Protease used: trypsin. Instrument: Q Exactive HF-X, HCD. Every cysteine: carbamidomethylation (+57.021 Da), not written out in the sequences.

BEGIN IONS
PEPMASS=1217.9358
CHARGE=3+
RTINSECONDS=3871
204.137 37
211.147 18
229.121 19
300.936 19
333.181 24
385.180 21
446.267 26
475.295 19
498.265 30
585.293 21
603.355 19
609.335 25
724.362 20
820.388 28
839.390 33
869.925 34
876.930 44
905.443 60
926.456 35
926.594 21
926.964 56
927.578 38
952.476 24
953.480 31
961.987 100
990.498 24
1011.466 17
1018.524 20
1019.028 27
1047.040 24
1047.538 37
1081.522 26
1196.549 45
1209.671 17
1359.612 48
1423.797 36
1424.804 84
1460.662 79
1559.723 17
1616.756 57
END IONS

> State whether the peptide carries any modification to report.
No modification to report.

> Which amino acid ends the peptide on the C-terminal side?
K (lysine).

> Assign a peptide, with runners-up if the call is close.
IPTADLEEDRPALSDEVALGVTYDEIDDYLEGK (prob. 99%)

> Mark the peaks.
204.14 → y2+
211.15 → b2+
229.12 → internal DL
333.18 → y3+
385.18 → internal PTAD
446.27 → y4+
498.27 → b5+
609.34 → y5+
724.36 → y6+
839.39 → y7+
876.93 → b16++
952.48 → y8+
953.48 → b18-NH3++
961.99 → b18++
1018.52 → b19++
1019.03 → b19++ iso1
1047.04 → b20++
1047.54 → b20++ iso1
1081.52 → y9+
1196.55 → y10+
1359.61 → y11+
1460.66 → y12+
1559.72 → y13+
1616.76 → y14+

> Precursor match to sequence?
The theoretical m/z is 1217.9194, which gives an error of +13.5 ppm.

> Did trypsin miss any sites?
No.

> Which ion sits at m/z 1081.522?
The ion y9+ accounts for m/z 1081.522: the last 9 residues (EIDDYLEGK), charge 1+.

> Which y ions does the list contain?
y2, y3, y4, y5, y6, y7, y8, y9, y10, y11, y12, y13 and y14.